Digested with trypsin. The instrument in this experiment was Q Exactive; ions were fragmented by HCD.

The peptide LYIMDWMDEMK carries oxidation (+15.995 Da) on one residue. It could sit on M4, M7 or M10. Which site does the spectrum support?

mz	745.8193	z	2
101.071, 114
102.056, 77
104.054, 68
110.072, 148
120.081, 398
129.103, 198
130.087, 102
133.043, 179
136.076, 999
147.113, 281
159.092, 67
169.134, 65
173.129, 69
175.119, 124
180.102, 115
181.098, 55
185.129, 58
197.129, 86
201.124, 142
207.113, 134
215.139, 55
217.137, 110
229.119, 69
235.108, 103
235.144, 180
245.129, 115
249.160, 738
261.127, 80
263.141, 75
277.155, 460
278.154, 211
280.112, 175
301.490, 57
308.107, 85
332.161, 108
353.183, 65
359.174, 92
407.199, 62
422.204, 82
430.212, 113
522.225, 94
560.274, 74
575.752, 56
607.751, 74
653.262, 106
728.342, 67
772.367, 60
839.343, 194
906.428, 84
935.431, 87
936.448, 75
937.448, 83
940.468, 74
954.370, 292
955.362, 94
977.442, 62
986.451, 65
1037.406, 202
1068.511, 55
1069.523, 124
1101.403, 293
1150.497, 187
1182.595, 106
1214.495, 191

Ion(s) y5 at 653.262, y6 at 839.343 and y7 at 954.370: match for M4, no match for M7. Compatible with y2 at 278.154, y6 at 839.343 and y7 at 954.370: M4. Not compatible: M10. M4 is the site: LYIM(ox)DWMDEMK.

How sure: confident, 99%
Annotation: imm E 102.056 | imm M 104.054 | y1-H2O 129.103 | y1-NH3 130.087 | imm Y 136.076 | y1 147.113 | imm W 159.092 | a2 249.160 | y2-NH3 261.127 | b2 277.155 | y2 278.154 | y3 407.199 | y4 522.225 | y9-CH4SO(2+) 575.752 | y9(2+) 607.751 | y5 653.262 | y6 839.343 | y7 954.370 | y8-CH4SO 1037.406 | y8 1101.403 | y9-CH4SO 1150.497 | y9 1214.495